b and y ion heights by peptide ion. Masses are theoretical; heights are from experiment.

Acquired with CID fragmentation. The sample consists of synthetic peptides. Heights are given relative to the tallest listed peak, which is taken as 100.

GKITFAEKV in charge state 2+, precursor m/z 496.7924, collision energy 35
[
{"mz": 186.124, "i": 45} (b2)
{"mz": 200.631, "i": 2} (b4++)
{"mz": 246.181, "i": 16} (y2)
{"mz": 274.166, "i": 1} (b5++)
{"mz": 297.168, "i": 1} (y5++)
{"mz": 299.208, "i": 28} (b3)
{"mz": 347.692, "i": 4} (y6++)
{"mz": 374.205, "i": 6} (b7++)
{"mz": 375.224, "i": 24} (y3)
{"mz": 400.255, "i": 27} (b4)
{"mz": 404.234, "i": 23} (y7++)
{"mz": 438.253, "i": 69} (b8++)
{"mz": 446.261, "i": 23} (y4)
{"mz": 468.282, "i": 22} (y8++)
{"mz": 547.324, "i": 17} (b5)
{"mz": 593.329, "i": 30} (y5)
{"mz": 618.361, "i": 12} (b6)
{"mz": 694.377, "i": 91} (y6)
{"mz": 747.404, "i": 50} (b7)
{"mz": 807.461, "i": 100} (y7)
{"mz": 875.499, "i": 18} (b8)
]

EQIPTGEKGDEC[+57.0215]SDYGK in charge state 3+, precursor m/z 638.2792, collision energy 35
[
{"mz": 258.108, "i": 2} (b2)
{"mz": 371.193, "i": 2} (b3)
{"mz": 515.693, "i": 33} (y9++)
{"mz": 569.293, "i": 1} (b5)
{"mz": 579.740, "i": 1} (y10++)
{"mz": 626.314, "i": 9} (b6)
{"mz": 672.790, "i": 4} (b12++)
{"mz": 723.296, "i": 3} (y13++)
{"mz": 729.287, "i": 1} (y6)
{"mz": 771.822, "i": 100} (y14++)
{"mz": 828.365, "i": 8} (y15++)
]

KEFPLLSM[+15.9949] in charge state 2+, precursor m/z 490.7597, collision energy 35
[
{"mz": 166.053, "i": 20} (y1)
{"mz": 253.085, "i": 74} (y2)
{"mz": 258.145, "i": 4} (b2)
{"mz": 308.179, "i": 1} (b5++)
{"mz": 364.721, "i": 1} (b6++)
{"mz": 366.169, "i": 24} (y3)
{"mz": 405.213, "i": 63} (b3)
{"mz": 408.237, "i": 10} (b7++)
{"mz": 479.253, "i": 8} (y4)
{"mz": 502.266, "i": 3} (b4)
{"mz": 576.306, "i": 73} (y5)
{"mz": 615.350, "i": 25} (b5)
{"mz": 723.375, "i": 10} (y6)
{"mz": 728.434, "i": 100} (b6)
{"mz": 815.466, "i": 29} (b7)
]

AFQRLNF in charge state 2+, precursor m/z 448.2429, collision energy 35
[
{"mz": 166.086, "i": 24} (y1)
{"mz": 219.113, "i": 33} (b2)
{"mz": 280.129, "i": 16} (y2)
{"mz": 308.682, "i": 2} (b5++)
{"mz": 339.190, "i": 12} (y5++)
{"mz": 347.171, "i": 6} (b3)
{"mz": 365.703, "i": 39} (b6++)
{"mz": 393.213, "i": 6} (y3)
{"mz": 412.724, "i": 16} (y6++)
{"mz": 503.272, "i": 9} (b4)
{"mz": 549.314, "i": 25} (y4)
{"mz": 616.357, "i": 32} (b5)
{"mz": 677.373, "i": 100} (y5)
{"mz": 730.399, "i": 50} (b6)
]

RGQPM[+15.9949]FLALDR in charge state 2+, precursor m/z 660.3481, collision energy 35
[
{"mz": 214.130, "i": 1} (b2)
{"mz": 290.146, "i": 1} (y2)
{"mz": 342.188, "i": 7} (b3)
{"mz": 403.230, "i": 3} (y3)
{"mz": 423.718, "i": 1} (b7++)
{"mz": 439.241, "i": 3} (b4)
{"mz": 459.237, "i": 6} (b8++)
{"mz": 474.267, "i": 4} (y4)
{"mz": 489.758, "i": 4} (y8++)
{"mz": 515.779, "i": 3} (b9++)
{"mz": 553.787, "i": 6} (y9++)
{"mz": 573.292, "i": 3} (b10++)
{"mz": 582.298, "i": 3} (y10++)
{"mz": 586.277, "i": 17} (b5)
{"mz": 587.351, "i": 7} (y5)
{"mz": 733.345, "i": 7} (b6)
{"mz": 734.420, "i": 7} (y6)
{"mz": 846.429, "i": 11} (b7)
{"mz": 917.466, "i": 17} (b8)
{"mz": 978.508, "i": 6} (y8)
{"mz": 1030.550, "i": 14} (b9)
{"mz": 1145.577, "i": 100} (b10)
{"mz": 1163.588, "i": 15} (y10)
]

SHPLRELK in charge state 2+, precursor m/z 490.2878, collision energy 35
[
{"mz": 147.113, "i": 1} (y1)
{"mz": 225.098, "i": 48} (b2)
{"mz": 260.197, "i": 11} (y2)
{"mz": 360.693, "i": 18} (b6++)
{"mz": 378.242, "i": 3} (y6++)
{"mz": 389.239, "i": 1} (y3)
{"mz": 417.235, "i": 5} (b7++)
{"mz": 446.772, "i": 6} (y7++)
{"mz": 591.336, "i": 1} (b5)
{"mz": 658.425, "i": 1} (y5)
{"mz": 720.379, "i": 21} (b6)
{"mz": 755.477, "i": 100} (y6)
{"mz": 833.463, "i": 7} (b7)
]

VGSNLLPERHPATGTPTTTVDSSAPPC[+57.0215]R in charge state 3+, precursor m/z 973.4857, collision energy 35
[
{"mz": 432.202, "i": 2} (y3)
{"mz": 471.256, "i": 4} (b5)
{"mz": 494.729, "i": 2} (y9++)
{"mz": 529.255, "i": 33} (y4)
{"mz": 552.301, "i": 3} (b10++)
{"mz": 584.340, "i": 8} (b6)
{"mz": 595.777, "i": 1} (y11++)
{"mz": 600.292, "i": 8} (y5)
{"mz": 636.346, "i": 11} (b12++)
{"mz": 686.870, "i": 5} (b13++)
{"mz": 687.324, "i": 11} (y6)
{"mz": 694.827, "i": 9} (y13++)
{"mz": 715.381, "i": 7} (b14++)
{"mz": 745.351, "i": 4} (y14++)
{"mz": 765.905, "i": 28} (b15++)
{"mz": 773.862, "i": 2} (y15++)
{"mz": 774.356, "i": 33} (y7)
{"mz": 810.436, "i": 4} (b8)
{"mz": 814.431, "i": 3} (b16++)
{"mz": 824.386, "i": 2} (y16++)
{"mz": 859.904, "i": 2} (y17++)
{"mz": 864.955, "i": 3} (b17++)
{"mz": 889.383, "i": 25} (y8)
{"mz": 908.431, "i": 23} (y18++)
{"mz": 915.479, "i": 8} (b18++)
{"mz": 966.537, "i": 4} (b9)
{"mz": 988.452, "i": 8} (y9)
{"mz": 1015.537, "i": 15} (b20++)
{"mz": 1055.011, "i": 15} (y20++)
{"mz": 1073.050, "i": 29} (b21++)
{"mz": 1089.499, "i": 10} (y10)
{"mz": 1103.596, "i": 30} (b10)
{"mz": 1116.566, "i": 4} (b22++)
{"mz": 1119.532, "i": 2} (y21++)
{"mz": 1160.082, "i": 24} (b23++)
{"mz": 1168.058, "i": 100} (y22++)
{"mz": 1190.547, "i": 6} (y11)
{"mz": 1195.601, "i": 33} (b24++)
{"mz": 1200.648, "i": 2} (b11)
{"mz": 1224.600, "i": 23} (y23++)
{"mz": 1244.127, "i": 2} (b25++)
{"mz": 1271.686, "i": 2} (b12)
{"mz": 1281.142, "i": 3} (y24++)
{"mz": 1291.595, "i": 3} (y12)
{"mz": 1292.654, "i": 5} (b26++)
{"mz": 1372.733, "i": 3} (b13)
{"mz": 1388.647, "i": 33} (y13)
{"mz": 1489.695, "i": 3} (y14)
{"mz": 1530.802, "i": 7} (b15)
{"mz": 1546.717, "i": 4} (y15)
{"mz": 1647.764, "i": 3} (y16)
]

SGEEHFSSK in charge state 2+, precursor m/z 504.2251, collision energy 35
[
{"mz": 145.061, "i": 6} (b2)
{"mz": 147.113, "i": 6} (y1)
{"mz": 234.145, "i": 21} (y2)
{"mz": 234.626, "i": 3} (y4++)
{"mz": 274.103, "i": 23} (b3)
{"mz": 303.156, "i": 10} (y5++)
{"mz": 321.177, "i": 58} (y3)
{"mz": 367.677, "i": 8} (y6++)
{"mz": 387.656, "i": 2} (b7++)
{"mz": 403.146, "i": 15} (b4)
{"mz": 431.172, "i": 3} (b8++)
{"mz": 432.198, "i": 34} (y7++)
{"mz": 460.709, "i": 100} (y8++)
{"mz": 468.245, "i": 94} (y4)
{"mz": 540.205, "i": 50} (b5)
{"mz": 605.304, "i": 90} (y5)
{"mz": 687.273, "i": 51} (b6)
{"mz": 734.347, "i": 79} (y6)
{"mz": 774.305, "i": 29} (b7)
{"mz": 861.337, "i": 29} (b8)
{"mz": 863.389, "i": 19} (y7)
{"mz": 920.411, "i": 4} (y8)
]

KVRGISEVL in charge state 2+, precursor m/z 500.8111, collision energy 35
[
{"mz": 231.170, "i": 4} (y2)
{"mz": 384.272, "i": 2} (b3)
{"mz": 385.730, "i": 10} (b7++)
{"mz": 435.264, "i": 100} (b8++)
{"mz": 554.377, "i": 5} (b5)
{"mz": 770.452, "i": 8} (b7)
{"mz": 773.452, "i": 2} (y7)
{"mz": 869.520, "i": 5} (b8)
{"mz": 872.520, "i": 3} (y8)
]

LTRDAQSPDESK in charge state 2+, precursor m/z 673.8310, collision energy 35
[
{"mz": 234.145, "i": 24} (y2)
{"mz": 343.185, "i": 1} (b6++)
{"mz": 363.187, "i": 21} (y3)
{"mz": 371.240, "i": 6} (b3)
{"mz": 478.214, "i": 5} (y4)
{"mz": 486.267, "i": 26} (b4)
{"mz": 492.741, "i": 4} (b9++)
{"mz": 557.304, "i": 23} (b5)
{"mz": 566.765, "i": 4} (y10++)
{"mz": 575.267, "i": 45} (y5)
{"mz": 600.778, "i": 4} (b11++)
{"mz": 617.289, "i": 9} (y11++)
{"mz": 662.299, "i": 27} (y6)
{"mz": 685.363, "i": 40} (b6)
{"mz": 772.395, "i": 63} (b7)
{"mz": 790.358, "i": 4} (y7)
{"mz": 861.395, "i": 24} (y8)
{"mz": 869.448, "i": 2} (b8)
{"mz": 976.422, "i": 12} (y9)
{"mz": 984.474, "i": 100} (b9)
{"mz": 1113.517, "i": 87} (b10)
{"mz": 1200.549, "i": 25} (b11)
]

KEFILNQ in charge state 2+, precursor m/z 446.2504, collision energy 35
[
{"mz": 147.076, "i": 17} (y1)
{"mz": 258.145, "i": 6} (b2)
{"mz": 259.652, "i": 2} (b4++)
{"mz": 261.119, "i": 56} (y2)
{"mz": 316.194, "i": 4} (b5++)
{"mz": 373.216, "i": 3} (b6++)
{"mz": 374.203, "i": 62} (y3)
{"mz": 405.213, "i": 18} (b3)
{"mz": 487.287, "i": 16} (y4)
{"mz": 518.297, "i": 77} (b4)
{"mz": 631.381, "i": 100} (b5)
{"mz": 634.356, "i": 9} (y5)
{"mz": 745.424, "i": 38} (b6)
{"mz": 763.398, "i": 6} (y6)
]

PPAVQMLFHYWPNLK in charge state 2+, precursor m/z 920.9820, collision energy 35
[
{"mz": 266.150, "i": 1} (b3)
{"mz": 365.218, "i": 6} (b4)
{"mz": 374.240, "i": 2} (y3)
{"mz": 471.293, "i": 56} (y4)
{"mz": 493.277, "i": 6} (b5)
{"mz": 511.268, "i": 10} (b9++)
{"mz": 592.800, "i": 11} (b10++)
{"mz": 609.327, "i": 2} (y9++)
{"mz": 624.317, "i": 9} (b6)
{"mz": 657.372, "i": 23} (y5)
{"mz": 674.847, "i": 3} (y10++)
{"mz": 685.839, "i": 13} (b11++)
{"mz": 734.366, "i": 6} (b12++)
{"mz": 737.401, "i": 16} (b7)
{"mz": 738.876, "i": 11} (y11++)
{"mz": 788.411, "i": 4} (y12++)
{"mz": 791.387, "i": 30} (b13++)
{"mz": 820.435, "i": 21} (y6)
{"mz": 823.929, "i": 8} (y13++)
{"mz": 847.929, "i": 39} (b14++)
{"mz": 872.456, "i": 16} (y14++)
{"mz": 884.470, "i": 16} (b8)
{"mz": 957.494, "i": 17} (y7)
{"mz": 1021.529, "i": 22} (b9)
{"mz": 1104.562, "i": 18} (y8)
{"mz": 1184.592, "i": 41} (b10)
{"mz": 1217.647, "i": 12} (y9)
{"mz": 1348.687, "i": 10} (y10)
{"mz": 1370.671, "i": 100} (b11)
{"mz": 1467.724, "i": 2} (b12)
{"mz": 1476.746, "i": 8} (y11)
{"mz": 1575.814, "i": 2} (y12)
{"mz": 1581.767, "i": 2} (b13)
{"mz": 1646.851, "i": 3} (y13)
{"mz": 1743.904, "i": 2} (y14)
]

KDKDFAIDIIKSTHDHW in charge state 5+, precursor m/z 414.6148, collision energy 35
[
{"mz": 171.582, "i": 7} (y2++)
{"mz": 205.097, "i": 11} (y1)
{"mz": 229.095, "i": 4} (y3++)
{"mz": 235.790, "i": 15} (b6+++)
{"mz": 244.129, "i": 5} (b2)
{"mz": 297.625, "i": 3} (y4++)
{"mz": 304.144, "i": 2} (y7+++)
{"mz": 317.663, "i": 1} (b5++)
{"mz": 342.156, "i": 10} (y2)
{"mz": 353.182, "i": 3} (b6++)
{"mz": 372.224, "i": 4} (b3)
{"mz": 379.533, "i": 89} (y9+++)
{"mz": 387.217, "i": 11} (b10+++)
{"mz": 391.664, "i": 6} (y6++)
{"mz": 417.875, "i": 4} (y10+++)
{"mz": 455.712, "i": 92} (y7++)
{"mz": 457.183, "i": 15} (y3)
{"mz": 458.926, "i": 47} (b12+++)
{"mz": 467.237, "i": 100} (b8++)
{"mz": 479.249, "i": 19} (y12+++)
{"mz": 487.251, "i": 5} (b4)
{"mz": 492.608, "i": 2} (b13+++)
{"mz": 512.254, "i": 15} (y8++)
{"mz": 523.779, "i": 7} (b9++)
{"mz": 528.272, "i": 6} (y13+++)
{"mz": 538.295, "i": 2} (b14+++)
{"mz": 566.614, "i": 6} (y14+++)
{"mz": 568.796, "i": 6} (y9++)
{"mz": 576.637, "i": 11} (b15+++)
{"mz": 580.322, "i": 5} (b10++)
{"mz": 594.242, "i": 2} (y4)
{"mz": 626.309, "i": 19} (y10++)
{"mz": 682.852, "i": 13} (y11++)
{"mz": 687.885, "i": 5} (b12++)
{"mz": 695.290, "i": 1} (y5)
{"mz": 718.370, "i": 5} (y12++)
{"mz": 782.322, "i": 5} (y6)
{"mz": 910.417, "i": 2} (y7)
]

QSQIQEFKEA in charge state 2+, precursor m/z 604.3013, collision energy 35
[
{"mz": 219.098, "i": 10} (y2)
{"mz": 344.156, "i": 10} (b3)
{"mz": 347.193, "i": 52} (y3)
{"mz": 457.241, "i": 14} (b4)
{"mz": 494.261, "i": 62} (y4)
{"mz": 495.256, "i": 19} (b8++)
{"mz": 559.777, "i": 100} (b9++)
{"mz": 585.299, "i": 10} (b5)
{"mz": 623.304, "i": 57} (y5)
{"mz": 714.342, "i": 14} (b6)
{"mz": 751.362, "i": 67} (y6)
{"mz": 861.410, "i": 29} (b7)
{"mz": 864.446, "i": 24} (y7)
{"mz": 989.505, "i": 24} (b8)
{"mz": 992.505, "i": 14} (y8)
]